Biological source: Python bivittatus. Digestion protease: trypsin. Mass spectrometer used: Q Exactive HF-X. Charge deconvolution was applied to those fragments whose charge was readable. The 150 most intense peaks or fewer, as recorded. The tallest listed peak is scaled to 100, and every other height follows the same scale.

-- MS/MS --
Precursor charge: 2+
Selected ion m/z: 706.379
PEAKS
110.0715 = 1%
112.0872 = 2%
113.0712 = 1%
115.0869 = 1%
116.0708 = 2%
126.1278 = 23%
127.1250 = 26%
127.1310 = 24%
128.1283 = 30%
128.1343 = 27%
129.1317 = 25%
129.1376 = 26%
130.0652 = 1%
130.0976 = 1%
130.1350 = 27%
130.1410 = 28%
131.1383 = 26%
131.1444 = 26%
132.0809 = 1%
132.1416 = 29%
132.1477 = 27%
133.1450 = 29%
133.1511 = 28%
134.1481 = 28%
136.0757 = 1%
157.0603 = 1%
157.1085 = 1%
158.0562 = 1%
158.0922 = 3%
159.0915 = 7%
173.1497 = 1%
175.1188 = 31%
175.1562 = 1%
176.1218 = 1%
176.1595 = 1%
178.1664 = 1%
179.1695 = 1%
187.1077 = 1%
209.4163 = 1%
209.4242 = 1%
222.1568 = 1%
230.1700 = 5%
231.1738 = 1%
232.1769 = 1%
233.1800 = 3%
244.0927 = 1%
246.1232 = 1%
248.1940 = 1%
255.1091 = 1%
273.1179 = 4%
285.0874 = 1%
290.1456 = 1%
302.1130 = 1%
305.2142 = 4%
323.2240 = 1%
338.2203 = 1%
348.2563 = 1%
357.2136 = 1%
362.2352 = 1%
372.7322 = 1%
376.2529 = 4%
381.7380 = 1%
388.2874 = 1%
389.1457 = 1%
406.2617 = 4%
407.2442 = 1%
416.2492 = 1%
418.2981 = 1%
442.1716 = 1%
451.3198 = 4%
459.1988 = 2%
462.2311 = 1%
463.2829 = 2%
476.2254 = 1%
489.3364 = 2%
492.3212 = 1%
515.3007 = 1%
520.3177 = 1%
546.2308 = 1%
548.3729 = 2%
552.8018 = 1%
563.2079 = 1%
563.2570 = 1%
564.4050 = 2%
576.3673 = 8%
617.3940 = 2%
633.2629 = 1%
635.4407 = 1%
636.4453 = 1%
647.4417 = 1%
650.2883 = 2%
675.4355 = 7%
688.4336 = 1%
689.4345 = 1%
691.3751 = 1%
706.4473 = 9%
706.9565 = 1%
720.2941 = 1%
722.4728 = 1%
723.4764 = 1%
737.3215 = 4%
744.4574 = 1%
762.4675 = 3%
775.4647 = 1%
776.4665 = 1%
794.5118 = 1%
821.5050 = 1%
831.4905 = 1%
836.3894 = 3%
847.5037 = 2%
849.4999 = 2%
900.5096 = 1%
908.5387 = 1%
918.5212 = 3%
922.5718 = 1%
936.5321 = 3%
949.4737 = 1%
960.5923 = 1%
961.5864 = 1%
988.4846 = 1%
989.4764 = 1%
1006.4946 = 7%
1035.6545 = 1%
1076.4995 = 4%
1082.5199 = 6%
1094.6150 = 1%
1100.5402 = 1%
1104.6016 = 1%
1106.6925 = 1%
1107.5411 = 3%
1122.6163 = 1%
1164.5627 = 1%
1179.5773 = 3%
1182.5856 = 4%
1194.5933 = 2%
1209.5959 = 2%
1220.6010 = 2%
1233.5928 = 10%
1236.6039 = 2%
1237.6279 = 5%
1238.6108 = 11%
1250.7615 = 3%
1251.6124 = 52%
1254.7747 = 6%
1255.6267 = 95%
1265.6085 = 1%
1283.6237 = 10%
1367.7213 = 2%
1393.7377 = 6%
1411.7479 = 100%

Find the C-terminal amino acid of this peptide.
It is arginine (R).

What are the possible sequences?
{"[+304.2071]-TGLVSSSWDR": 0.99}

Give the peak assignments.
1411.7479  p
175.1188  y(1)
128.1283  reporter
133.1450  reporter
132.1416  reporter
134.1481  reporter
130.1410  reporter
133.1511  reporter
130.1350  reporter
128.1343  reporter
132.1477  reporter
129.1376  reporter
131.1383  reporter
131.1444  reporter
127.1250  reporter
129.1317  reporter
127.1310  reporter
126.1278  reporter
576.3673  b(3)
675.4355  b(4)
1006.4946  y(9)
159.0915  imm W
1237.6279  b(9)
406.2617  b(1)
273.1179  y(2)-NH3
305.2142  whole tag
737.3215  y(6)
918.5212  b(7)-H2O
836.3894  y(7)
158.0922  y(1)-NH3
936.5321  b(7)
762.4675  b(5)
650.2883  y(5)
463.2829  b(2)
112.0872  imm R-NH3
849.4999  b(6)
548.3729  a(3)
459.1988  y(3)-NH3
563.2570  y(4)
949.4737  y(8)
831.4905  b(6)-H2O
476.2254  y(3)
647.4417  a(4)
720.2941  y(6)-NH3
176.1218  y(1) isotope
290.1456  y(2)
908.5387  a(7)
389.1457  internal SWD
744.4574  b(5)-H2O
546.2308  y(4)-NH3
157.1085  y(1)-H2O
821.5050  a(6)
1094.6150  a(8)
988.4846  y(9)-H2O
989.4764  y(9)-H2O isotope
633.2629  y(5)-NH3
1122.6163  b(8)
357.2136  internal GLVS
1104.6016  b(8)-H2O

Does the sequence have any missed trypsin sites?
The peptide contains none.